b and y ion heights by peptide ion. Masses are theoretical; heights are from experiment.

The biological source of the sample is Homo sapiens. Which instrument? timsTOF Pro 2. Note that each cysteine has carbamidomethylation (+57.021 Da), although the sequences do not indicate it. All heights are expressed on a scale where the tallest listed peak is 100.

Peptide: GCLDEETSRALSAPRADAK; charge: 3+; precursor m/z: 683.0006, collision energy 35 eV
218.059|25 <b2>
218.150|8 <y2>
331.143|12 <b3>
404.214|21 <y4>
446.170|11 <b4>
575.213|4 <b5>
657.368|4 <y6>
672.373|29 <y13^2>
728.405|18 <y7>
736.894|30 <y14^2>
801.416|61 <y15^2>
815.437|9 <y8>
858.929|27 <y16^2>
915.426|31 <b17^2>
915.471|100 <y17^2>
928.521|10 <y9>
999.558|10 <y10>
1119.474|20 <b10>
1232.558|8 <b11>
1390.627|4 <b13>

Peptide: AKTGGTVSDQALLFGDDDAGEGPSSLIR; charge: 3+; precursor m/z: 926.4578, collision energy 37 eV
401.287|26 <y3>
458.248|63 <y9^2>
488.319|66 <y4>
508.754|31 <b11^2>
516.278|43 <b6>
565.296|34 <b12^2>
615.346|22 <b7>
621.838|72 <b13^2>
666.307|16 <y13^2>
672.404|44 <y6>
694.818|40 <y14^2>
695.372|48 <b14^2>
702.378|23 <b8>
729.425|100 <y7>
768.352|67 <y15^2>
781.396|79 <b16^2>
817.405|53 <b9>
824.894|13 <y16^2>
858.468|23 <y8>
896.423|53 <b18^2>
915.489|29 <y9>
931.942|38 <b19^2>
945.464|23 <b10>
960.453|23 <b20^2>
986.527|12 <y10>
1016.501|11 <b11>
1024.974|12 <b21^2>
1053.485|56 <b22^2>
1101.553|53 <y11>
1129.585|42 <b12>
1216.580|26 <y12>
1242.669|11 <b13>
1245.585|12 <b26^2>
1289.617|22 <y26^2>
1302.127|13 <b27^2>
1331.607|23 <y13>
1388.629|26 <y14>
1389.737|14 <b14>
1535.697|12 <y15>
1648.781|14 <y16>
1676.813|28 <b17>

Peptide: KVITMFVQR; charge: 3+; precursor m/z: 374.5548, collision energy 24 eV
303.178|85 <y2>
402.246|100 <y3>
442.302|33 <b4>
549.314|83 <y4>
573.343|13 <b5>
680.355|15 <y5>
720.411|29 <b6>

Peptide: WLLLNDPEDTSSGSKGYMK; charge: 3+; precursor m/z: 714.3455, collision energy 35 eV
300.171|49 <b2>
413.255|100 <b3>
429.213|37 <y8^2>
441.217|45 <y3>
498.238|44 <y4>
580.766|14 <y11^2>
640.382|37 <b5>
693.814|46 <y13^2>
751.327|79 <y14^2>
755.409|37 <b6>
770.387|15 <y7>
808.349|89 <y15^2>
857.419|75 <y8>
864.891|31 <y16^2>
921.433|41 <y17^2>
944.451|35 <y9>
977.975|86 <y18^2>
1045.498|15 <y10>
1160.525|82 <y11>
1197.579|30 <b10>
1386.621|28 <y13>
1615.690|35 <y15>

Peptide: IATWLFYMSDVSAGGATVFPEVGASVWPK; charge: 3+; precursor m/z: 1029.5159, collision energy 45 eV
430.245|91 <y3>
472.255|93 <b4>
529.313|26 <y4>
535.287|59 <y10^2>
585.340|24 <b5>
608.822|89 <y11^2>
687.382|74 <y6>
732.408|100 <b6>
744.398|28 <y14^2>
744.404|93 <y7>
843.472|24 <y8>
880.454|24 <y18^2>
895.471|50 <b7>
972.515|24 <y9>
1026.512|70 <b8>
1069.568|83 <y10>
1216.636|59 <y11>
1228.571|65 <b10>
1416.752|22 <y13>

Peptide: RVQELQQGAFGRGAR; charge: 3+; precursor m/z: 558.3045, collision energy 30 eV
303.178|15 <y3>
513.278|79 <b4>
516.300|68 <y5>
580.818|65 <y11^2>
626.362|32 <b5>
663.369|83 <y6>
685.868|36 <b12^2>
709.368|100 <y13^2>
734.406|83 <y7>
754.421|89 <b6>
758.903|74 <y14^2>
791.427|71 <y8>
919.486|15 <y9>
939.501|70 <b8>
1157.606|68 <b10>

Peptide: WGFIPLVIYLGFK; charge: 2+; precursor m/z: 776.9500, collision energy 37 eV
244.108|88 <b2>
391.176|100 <b3>
464.287|94 <y4>
740.434|59 <y6>
839.503|20 <y7>
952.587|29 <y8>
1049.639|22 <y9>
1366.813|49 <y12>

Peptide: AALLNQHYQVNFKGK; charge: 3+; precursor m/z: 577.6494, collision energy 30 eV
332.229|40 <y3>
479.298|52 <y4>
492.269|10 <y8^2>
560.799|71 <y9^2>
593.341|100 <y5>
611.351|80 <b6>
681.849|85 <y11^2>
692.409|11 <y6>
738.391|43 <y12^2>
794.933|23 <y13^2>
820.468|10 <y7>
830.452|11 <y14^2>
983.531|10 <y8>
1120.590|25 <y9>
1362.691|13 <y11>

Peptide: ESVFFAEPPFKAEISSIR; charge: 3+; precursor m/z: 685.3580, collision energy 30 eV
463.219|46 <b4>
574.327|24 <y10^2>
575.351|59 <y5>
610.287|100 <b5>
622.854|66 <y11^2>
704.394|42 <y6>
722.893|45 <y13^2>
796.428|54 <y14^2>
869.962|56 <y15^2>